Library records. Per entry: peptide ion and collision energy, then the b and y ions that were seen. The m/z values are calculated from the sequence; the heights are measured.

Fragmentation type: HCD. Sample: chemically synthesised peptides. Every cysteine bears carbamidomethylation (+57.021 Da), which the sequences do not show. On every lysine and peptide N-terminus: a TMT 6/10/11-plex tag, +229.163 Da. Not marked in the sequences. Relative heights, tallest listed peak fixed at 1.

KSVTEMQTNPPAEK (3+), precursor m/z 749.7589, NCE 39
> 294.218 0.03 <b1++>;
> 337.208 0.32 <y4++>;
> 337.734 0.04 <b2++>;
> 376.276 0.41 <y1>;
> 385.734 0.55 <y5++>;
> 387.268 0.12 <b3++>;
> 437.792 0.17 <b4++>;
> 502.313 0.89 <b5++>;
> 505.318 0.28 <y2>;
> 567.833 0.40 <b6++>;
> 576.355 0.56 <y3>;
> 587.428 0.11 <b1>;
> 631.863 0.53 <b7++>;
> 673.408 1.00 <y4>;
> 682.386 0.15 <b8++>;
> 739.408 0.16 <b9++>;
> 770.461 0.68 <y5>;
> 773.529 0.07 <b3>;
> 874.576 0.06 <b4>;
> 884.504 0.05 <y6>;
> 1003.619 0.15 <b5>;
> 1134.659 0.08 <b6>;
> 1262.718 0.05 <b7>;
> 1477.808 0.03 <b9>

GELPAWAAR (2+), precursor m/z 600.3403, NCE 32
> 175.119 0.83 <y1>;
> 246.156 0.06 <y2>;
> 287.192 0.11 <b1>;
> 317.193 0.06 <y3>;
> 416.234 0.57 <b2>;
> 503.272 0.04 <y4>;
> 529.318 0.70 <b3>;
> 574.310 0.04 <y5>;
> 626.371 0.07 <b4>;
> 671.362 0.53 <y6>;
> 697.408 1.00 <b5>;
> 784.446 0.41 <y7>;
> 883.488 0.35 <b6>;
> 913.489 0.10 <y8>;
> 954.525 0.42 <b7>;
> 1025.562 0.34 <b8>

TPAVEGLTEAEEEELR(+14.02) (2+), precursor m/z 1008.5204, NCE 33
> 189.135 0.20 <y1>;
> 302.219 0.27 <y2>;
> 331.218 1.00 <b1>;
> 431.261 0.08 <y3>;
> 499.308 0.14 <b3>;
> 560.304 0.08 <y4>;
> 598.376 0.16 <b4>;
> 689.346 0.07 <y5>;
> 727.419 0.14 <b5>;
> 784.440 0.05 <b6>;
> 818.389 0.02 <y6>;
> 843.415 0.08 <y15++>;
> 889.426 0.11 <y7>;
> 897.524 0.08 <b7>;
> 998.572 0.04 <b8>;
> 1018.469 0.04 <y8>;
> 1119.516 0.07 <y9>;
> 1127.615 0.05 <b9>;
> 1198.652 0.03 <b10>;
> 1232.600 0.02 <y10>;
> 1289.622 0.12 <y11>;
> 1327.694 0.03 <b11>;
> 1418.665 0.09 <y12>;
> 1456.737 0.02 <b12>;
> 1517.733 0.03 <y13>;
> 1585.779 0.02 <b13>;
> 1588.770 0.02 <y14>;
> 1685.823 0.25 <y15>;
> 1714.822 0.03 <b14>

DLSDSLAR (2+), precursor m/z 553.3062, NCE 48
> 175.119 0.81 <y1>;
> 246.156 0.08 <y2>;
> 345.197 1.00 <b1>;
> 359.240 0.05 <y3>;
> 446.272 0.68 <y4>;
> 458.281 0.13 <b2>;
> 545.313 0.06 <b3>;
> 648.331 0.04 <y6>;
> 660.340 0.48 <b4>;
> 747.372 0.23 <b5>;
> 761.415 0.31 <y7>;
> 860.456 0.05 <b6>

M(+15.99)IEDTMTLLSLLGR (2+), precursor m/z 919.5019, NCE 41
> 175.119 0.80 <y1>;
> 232.140 0.25 <y2>;
> 345.224 0.21 <y3>;
> 377.206 0.31 <b1>;
> 458.309 0.21 <y4>;
> 490.290 0.05 <b2>;
> 545.341 0.29 <y5>;
> 619.332 0.05 <b3>;
> 658.425 0.19 <y6>;
> 734.359 0.10 <b4>;
> 771.509 0.08 <y7>;
> 835.407 0.14 <b5>;
> 872.556 0.16 <y8>;
> 966.447 0.07 <b6>;
> 1067.495 0.10 <b7>;
> 1104.645 1.00 <y10>;
> 1219.672 0.28 <y11>;
> 1348.714 0.30 <y12>;
> 1461.798 0.23 <y13>